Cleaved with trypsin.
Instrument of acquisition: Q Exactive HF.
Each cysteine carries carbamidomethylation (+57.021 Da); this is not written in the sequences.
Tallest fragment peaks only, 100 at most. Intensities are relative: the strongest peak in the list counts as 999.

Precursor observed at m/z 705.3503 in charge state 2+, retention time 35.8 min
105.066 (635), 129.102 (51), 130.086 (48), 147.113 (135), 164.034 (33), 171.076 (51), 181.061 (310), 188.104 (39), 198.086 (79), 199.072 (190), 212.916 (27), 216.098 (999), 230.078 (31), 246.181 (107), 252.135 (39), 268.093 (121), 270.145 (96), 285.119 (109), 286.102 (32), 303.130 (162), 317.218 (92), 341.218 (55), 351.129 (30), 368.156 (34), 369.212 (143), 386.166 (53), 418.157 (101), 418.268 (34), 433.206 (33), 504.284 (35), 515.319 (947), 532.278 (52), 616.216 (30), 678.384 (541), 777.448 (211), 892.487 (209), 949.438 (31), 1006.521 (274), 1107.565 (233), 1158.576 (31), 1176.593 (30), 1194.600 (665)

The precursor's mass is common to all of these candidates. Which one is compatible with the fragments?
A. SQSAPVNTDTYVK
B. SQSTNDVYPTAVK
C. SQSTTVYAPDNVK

Candidate B, SQSTNDVYPTAVK.

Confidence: almost certain, 99%
Peak identities: 147.113 is y1 | 246.181 is y2 | 317.218 is y3 | 418.268 is y4 | 515.319 is y5 | 678.384 is y6 | 777.448 is y7 | 892.487 is y8 | 1006.521 is y9 | 1107.565 is y10 | 1194.600 is y11 | 216.098 is b2 | 303.130 is b3 | 129.102 is y1-H2O | 130.086 is y1-NH3 | 1176.593 is y11-H2O | 198.086 is b2-H2O | 199.072 is b2-NH3 | 285.119 is b3-H2O | 286.102 is b3-NH3 | 386.166 is b4-H2O | 616.216 is b6-NH3 | 188.104 is a2 | 230.078 is internal ND | 252.135 is internal PTA-H2O | 270.145 is internal PTA | 369.212 is internal PTAV | 418.157 is internal STND | 433.206 is internal YPTA